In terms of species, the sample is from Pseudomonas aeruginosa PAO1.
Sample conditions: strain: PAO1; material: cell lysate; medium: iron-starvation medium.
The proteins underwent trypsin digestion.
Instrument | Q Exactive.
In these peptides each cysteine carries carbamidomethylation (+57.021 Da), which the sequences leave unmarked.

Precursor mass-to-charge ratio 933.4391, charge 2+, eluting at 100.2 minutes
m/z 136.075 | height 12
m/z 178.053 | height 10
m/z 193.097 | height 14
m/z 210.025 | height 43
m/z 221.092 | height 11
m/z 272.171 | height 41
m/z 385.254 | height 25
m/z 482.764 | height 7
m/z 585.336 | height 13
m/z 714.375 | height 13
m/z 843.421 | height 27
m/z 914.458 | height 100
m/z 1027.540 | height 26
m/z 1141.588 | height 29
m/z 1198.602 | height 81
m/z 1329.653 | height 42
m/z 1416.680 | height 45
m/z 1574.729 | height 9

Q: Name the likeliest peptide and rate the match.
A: GYAGTSMGNIAEEAELPR 99%

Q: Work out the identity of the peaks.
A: y8 at 914.458; y11 at 1198.602; y13 at 1416.680; y12 at 1329.653; y2 at 272.171; y10 at 1141.588; y7 at 843.421; y9 at 1027.540; y3 at 385.254; a2 at 193.097; y6 at 714.375; y5 at 585.336; immonium Y at 136.075; b2 at 221.092

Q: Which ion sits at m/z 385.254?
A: What appears at m/z 385.254 is y3, namely the last 3 residues (LPR), charge 1+.

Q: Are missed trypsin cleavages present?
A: Zero missed sites.